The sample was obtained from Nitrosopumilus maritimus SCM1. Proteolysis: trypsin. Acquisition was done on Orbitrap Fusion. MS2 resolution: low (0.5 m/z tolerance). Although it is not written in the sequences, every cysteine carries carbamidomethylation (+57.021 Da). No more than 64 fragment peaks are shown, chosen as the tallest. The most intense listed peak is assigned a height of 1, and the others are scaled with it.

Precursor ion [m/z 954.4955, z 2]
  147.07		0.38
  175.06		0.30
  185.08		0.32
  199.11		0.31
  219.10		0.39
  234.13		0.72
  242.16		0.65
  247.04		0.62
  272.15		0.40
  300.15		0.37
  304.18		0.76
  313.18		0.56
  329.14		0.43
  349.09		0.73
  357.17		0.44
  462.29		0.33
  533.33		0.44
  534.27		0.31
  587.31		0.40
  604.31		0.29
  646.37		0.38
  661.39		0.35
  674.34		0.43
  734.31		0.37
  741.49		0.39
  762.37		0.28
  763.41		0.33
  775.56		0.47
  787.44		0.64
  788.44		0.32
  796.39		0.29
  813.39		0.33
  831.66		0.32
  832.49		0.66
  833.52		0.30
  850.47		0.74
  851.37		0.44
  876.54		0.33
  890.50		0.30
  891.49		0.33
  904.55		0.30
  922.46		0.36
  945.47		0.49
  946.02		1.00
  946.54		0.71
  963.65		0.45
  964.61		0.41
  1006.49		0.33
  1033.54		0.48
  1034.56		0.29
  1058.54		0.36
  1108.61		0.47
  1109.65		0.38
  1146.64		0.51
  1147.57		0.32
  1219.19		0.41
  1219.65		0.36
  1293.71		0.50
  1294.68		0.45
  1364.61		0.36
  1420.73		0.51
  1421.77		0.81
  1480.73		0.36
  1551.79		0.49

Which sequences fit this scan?
1) DMLKDDNLIGFLAIDSK | 99%

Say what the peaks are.
- 147.07: y1
- 234.13: y2
- 349.09: y3
- 462.29: y4
- 533.33: y5
- 646.37: y6
- 850.47: y8
- 963.65: y9
- 1420.73: y13
- 831.66: y15²⁺
- 247.04: b2
- 832.49: b7
- 1058.54: b9
- 219.10: a2
- 833.52: b7 iso1
- 851.37: y8 iso1

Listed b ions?
b2, b7 and b9.

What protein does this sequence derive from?
Peptide chain release factor subunit 1 (prf1, A9A1E3), residues 142 to 158.